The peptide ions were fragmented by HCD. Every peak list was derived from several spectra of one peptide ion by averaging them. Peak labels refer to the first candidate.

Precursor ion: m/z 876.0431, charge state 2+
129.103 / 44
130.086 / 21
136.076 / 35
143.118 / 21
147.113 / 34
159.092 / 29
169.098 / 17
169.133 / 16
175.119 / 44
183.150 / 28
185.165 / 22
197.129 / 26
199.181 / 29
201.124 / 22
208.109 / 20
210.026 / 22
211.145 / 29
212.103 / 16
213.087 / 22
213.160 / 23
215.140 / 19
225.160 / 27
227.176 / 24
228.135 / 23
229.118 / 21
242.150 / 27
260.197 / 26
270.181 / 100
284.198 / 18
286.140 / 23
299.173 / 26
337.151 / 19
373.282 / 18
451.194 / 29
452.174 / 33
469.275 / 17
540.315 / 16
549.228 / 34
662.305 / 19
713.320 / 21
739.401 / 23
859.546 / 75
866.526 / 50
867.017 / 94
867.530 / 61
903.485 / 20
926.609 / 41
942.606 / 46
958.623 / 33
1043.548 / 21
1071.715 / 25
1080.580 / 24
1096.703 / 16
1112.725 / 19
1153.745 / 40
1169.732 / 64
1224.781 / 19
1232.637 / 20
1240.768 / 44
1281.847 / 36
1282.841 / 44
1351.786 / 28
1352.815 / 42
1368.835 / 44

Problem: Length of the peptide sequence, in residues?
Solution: Its length is 19 residues.

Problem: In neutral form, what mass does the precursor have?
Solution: Using (m/z − 1.00728) × 2, the mass is 1750.072 Da.

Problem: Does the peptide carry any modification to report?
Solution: Yes, the peptide has oxidation on G8.

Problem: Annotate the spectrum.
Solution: 147.113 y1 +K, 260.197 y2 +L, 373.282 y3 +L, 926.609 y9, 1096.703 y11 +GI, 1169.732 y12 +G[+15.9949], 1240.768 y13 +A, 1368.835 y15 +GA, 270.181 b3 +VAV, 129.103 y1-H2O, 130.086 y1-NH3, 1351.786 y15-NH3, 143.118 a2, 867.530 prec-NH3++, 228.135 internal GIG, 242.150 internal LGA, 284.198 internal AVL, 299.173 internal IGQ

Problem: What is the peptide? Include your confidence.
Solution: VAVLGAAG[+15.9949]GIGQALALLLK [high, 99%]

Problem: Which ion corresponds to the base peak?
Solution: m/z 270.181 is b3: the first 3 residues (VAV), charge 1+.

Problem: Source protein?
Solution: Malate dehydrogenase (mdh, P61889), residues 3 to 21.

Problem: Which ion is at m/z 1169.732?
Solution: m/z 1169.732 = y12; the last 12 residues (GGIGQALALLLK), charge 1+.

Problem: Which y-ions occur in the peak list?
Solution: y1, y2, y3, y9, y11, y12, y13 and y15.